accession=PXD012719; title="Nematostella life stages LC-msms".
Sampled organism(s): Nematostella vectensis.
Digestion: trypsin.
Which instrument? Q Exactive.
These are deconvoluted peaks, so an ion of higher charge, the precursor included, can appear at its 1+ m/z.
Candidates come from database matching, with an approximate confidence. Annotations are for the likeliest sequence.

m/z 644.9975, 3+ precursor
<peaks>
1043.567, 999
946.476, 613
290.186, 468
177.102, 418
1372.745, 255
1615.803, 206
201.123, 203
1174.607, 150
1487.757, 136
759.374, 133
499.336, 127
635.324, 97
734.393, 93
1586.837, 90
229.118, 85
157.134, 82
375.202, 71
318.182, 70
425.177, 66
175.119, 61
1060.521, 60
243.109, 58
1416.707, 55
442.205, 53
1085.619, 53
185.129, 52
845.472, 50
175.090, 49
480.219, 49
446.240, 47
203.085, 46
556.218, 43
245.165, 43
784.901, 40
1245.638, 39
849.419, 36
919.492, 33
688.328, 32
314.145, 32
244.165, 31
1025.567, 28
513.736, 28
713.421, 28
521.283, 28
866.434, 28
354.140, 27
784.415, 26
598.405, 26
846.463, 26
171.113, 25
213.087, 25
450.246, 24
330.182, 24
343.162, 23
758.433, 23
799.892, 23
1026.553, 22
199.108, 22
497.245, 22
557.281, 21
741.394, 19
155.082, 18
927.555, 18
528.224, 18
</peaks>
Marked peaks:
int(LG) 171.113
int(AM-28) 175.090
y1 175.119
a1 177.102
int(PT) 199.108
int(AM) 203.085
int(AGN) 243.109
a2 290.186
int(AAGN) 314.145
b2 318.182
b3 375.202
b4 446.240
y4 499.336
y5 598.405
y6 758.433
b8 759.374
y16-17^2 799.892
y7 845.472
y9 1043.567
y10 1174.607
y11 1245.638
y13 1416.707
y14 1487.757
y16 1615.803
Putative IDs:
1) [Carbamidomethyl]-FLGAAGNAMPTSC[Carbamidomethyl]VPVKR (0.70)